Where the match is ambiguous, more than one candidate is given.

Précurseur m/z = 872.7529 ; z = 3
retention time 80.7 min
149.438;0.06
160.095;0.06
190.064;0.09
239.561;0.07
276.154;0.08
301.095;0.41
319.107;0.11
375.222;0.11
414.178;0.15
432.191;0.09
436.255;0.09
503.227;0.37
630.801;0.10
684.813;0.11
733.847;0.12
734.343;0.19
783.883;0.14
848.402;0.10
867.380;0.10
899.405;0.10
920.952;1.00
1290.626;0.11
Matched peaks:
m/z 920.952: y17++
m/z 301.095: b2-H2O
m/z 503.227: b4
m/z 414.178: b3-H2O
m/z 319.107: b2
m/z 1290.626: y12
m/z 375.222: y3
m/z 432.191: b3
m/z 436.255: int. PPLQ
m/z 190.064: a1
m/z 276.154: y2
Top candidate: [+57.0215]-C[+57.0215]TLAWSPPLQDGGSDISHYVVEK, probability 40%; none of these, probability 60%
Neutral mass: 2615.237 Da

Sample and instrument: The sample analysed here came from Mus musculus. Enzymatic digestion was performed using trypsin. Mass spectrometer used: Q Exactive.